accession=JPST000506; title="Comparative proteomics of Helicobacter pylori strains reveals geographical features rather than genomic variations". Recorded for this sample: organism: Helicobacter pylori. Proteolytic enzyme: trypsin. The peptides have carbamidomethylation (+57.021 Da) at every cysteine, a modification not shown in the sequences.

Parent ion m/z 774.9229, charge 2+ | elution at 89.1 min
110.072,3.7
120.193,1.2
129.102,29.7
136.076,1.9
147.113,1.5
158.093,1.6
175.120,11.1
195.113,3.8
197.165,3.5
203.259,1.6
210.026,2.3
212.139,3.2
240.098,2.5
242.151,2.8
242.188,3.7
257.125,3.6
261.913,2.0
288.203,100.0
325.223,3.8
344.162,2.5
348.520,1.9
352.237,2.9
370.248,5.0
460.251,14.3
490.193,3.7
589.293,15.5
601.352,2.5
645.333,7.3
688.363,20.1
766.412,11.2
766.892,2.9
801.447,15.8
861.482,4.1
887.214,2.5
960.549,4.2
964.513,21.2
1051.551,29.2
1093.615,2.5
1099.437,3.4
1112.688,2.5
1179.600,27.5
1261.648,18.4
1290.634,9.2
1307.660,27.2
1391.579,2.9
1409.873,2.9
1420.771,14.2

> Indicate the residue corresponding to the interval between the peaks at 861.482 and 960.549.
Difference 99.067, in line with valine (V) (residue mass 99.068).

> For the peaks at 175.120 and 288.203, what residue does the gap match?
For a gap of 113.083, the match is leucine or isoleucine (L/I), with residue mass 113.084.

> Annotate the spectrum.
175.120: y1 | 288.203: y2 | 460.251: y4 | 589.293: y5 | 688.363: y6 | 801.447: y7 | 964.513: y8 | 1051.551: y9 | 1179.600: y10 | 1307.660: y11 | 1420.771: y12 | 242.188: b2 | 370.248: b3 | 861.482: b7 | 960.549: b8 | 1261.648: b11 | 158.093: y1-NH3 | 1290.634: y11-NH3 | 645.333: y11-H2O++ | 352.237: b3-H2O | 766.412: p-NH3++ | 242.151: internal IQ | 257.125: internal QQ | 136.076: imm Y

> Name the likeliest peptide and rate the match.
{"KIQQSYLVEGDLR": 0.99}

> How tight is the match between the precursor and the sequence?
Computed m/z 774.9227, giving +0.3 ppm error.

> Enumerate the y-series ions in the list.
y1, y2, y4, y5, y6, y7, y8, y9, y10, y11 and y12.

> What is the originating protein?
Small ribosomal subunit protein uS13 (rpsM, P56020, Helicobacter pylori), residues 59 to 71.

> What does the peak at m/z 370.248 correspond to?
m/z 370.248 represents b3, namely the first 3 residues (KIQ), charge 1+.